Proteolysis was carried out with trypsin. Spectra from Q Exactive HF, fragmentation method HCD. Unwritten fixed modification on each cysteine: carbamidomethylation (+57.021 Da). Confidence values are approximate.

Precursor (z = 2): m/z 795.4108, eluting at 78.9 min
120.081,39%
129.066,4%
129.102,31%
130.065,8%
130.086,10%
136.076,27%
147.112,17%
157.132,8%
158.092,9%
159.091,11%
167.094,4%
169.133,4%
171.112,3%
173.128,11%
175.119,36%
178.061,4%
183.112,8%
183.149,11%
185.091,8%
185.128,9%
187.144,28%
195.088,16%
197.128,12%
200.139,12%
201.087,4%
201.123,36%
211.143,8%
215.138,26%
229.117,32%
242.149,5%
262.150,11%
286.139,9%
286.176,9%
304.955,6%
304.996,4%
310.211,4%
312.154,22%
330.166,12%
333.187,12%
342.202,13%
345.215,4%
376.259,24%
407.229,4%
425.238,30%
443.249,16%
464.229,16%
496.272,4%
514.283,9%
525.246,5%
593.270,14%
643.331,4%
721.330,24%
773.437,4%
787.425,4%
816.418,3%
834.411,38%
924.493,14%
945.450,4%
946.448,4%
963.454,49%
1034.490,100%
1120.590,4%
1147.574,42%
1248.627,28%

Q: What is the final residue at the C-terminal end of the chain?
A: Arginine (R)

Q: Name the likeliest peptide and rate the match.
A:
#1 LDLTLAELQEMASR, high

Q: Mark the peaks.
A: {"157.132": "int(LA-CO)", "158.092": "y1-NH3", "175.119": "y1", "185.128": "int(LA)", "187.144": "int(LT-CO)", "197.128": "int(LT-H2O)", "201.087": "int(AE)", "201.123": "a2", "215.138": "int(LT)", "229.117": "b2", "242.149": "int(LQ)", "262.150": "y2", "286.176": "int(TLA)", "312.154": "int(DLT-H2O)", "330.166": "int(DLT)", "333.187": "y3", "342.202": "b3", "425.238": "b4-H2O", "443.249": "b4", "464.229": "y4", "593.270": "y5", "721.330": "y6", "834.411": "y7", "945.450": "y8-H2O", "946.448": "y8-H2O 13C", "963.454": "y8", "1034.490": "y9", "1147.574": "y10", "1248.627": "y11"}

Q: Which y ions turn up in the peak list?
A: y1, y2, y3, y4, y5, y6, y7, y8, y9, y10 and y11.